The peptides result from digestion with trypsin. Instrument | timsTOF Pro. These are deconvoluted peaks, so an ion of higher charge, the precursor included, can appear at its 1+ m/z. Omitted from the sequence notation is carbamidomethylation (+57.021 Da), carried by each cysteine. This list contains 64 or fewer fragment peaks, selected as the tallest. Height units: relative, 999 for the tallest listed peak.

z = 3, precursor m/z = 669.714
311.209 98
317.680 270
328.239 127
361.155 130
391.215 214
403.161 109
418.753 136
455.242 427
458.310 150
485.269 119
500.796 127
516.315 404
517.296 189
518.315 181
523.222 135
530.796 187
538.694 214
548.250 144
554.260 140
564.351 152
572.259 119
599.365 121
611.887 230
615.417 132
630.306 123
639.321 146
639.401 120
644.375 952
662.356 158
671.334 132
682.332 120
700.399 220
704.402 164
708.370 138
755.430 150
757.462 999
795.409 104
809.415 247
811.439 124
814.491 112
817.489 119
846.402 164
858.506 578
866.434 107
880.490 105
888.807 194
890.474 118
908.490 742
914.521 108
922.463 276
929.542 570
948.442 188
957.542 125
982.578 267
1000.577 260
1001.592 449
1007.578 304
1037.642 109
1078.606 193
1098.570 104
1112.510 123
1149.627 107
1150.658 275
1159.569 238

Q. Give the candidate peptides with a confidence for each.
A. LKQEYFVVAATLQDIIR
Est. probability: 0.99

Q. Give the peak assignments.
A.
500.796 y9(2+)
516.315 y4
530.796 b9-H2O(2+)
644.375 y5
662.356 b5
757.462 y6
795.409 b14-NH3(2+)
809.415 b6
858.506 y7
880.490 a7
890.474 b7-H2O
908.490 b7
929.542 y8
982.578 y9-H2O
1000.577 y9
1078.606 b9
1149.627 b10

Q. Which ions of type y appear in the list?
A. y4, y5, y6, y7, y8 and y9.

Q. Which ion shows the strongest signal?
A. The ion at m/z 757.462 is y6, corresponding to the last 6 residues (LQDIIR), charge 1+.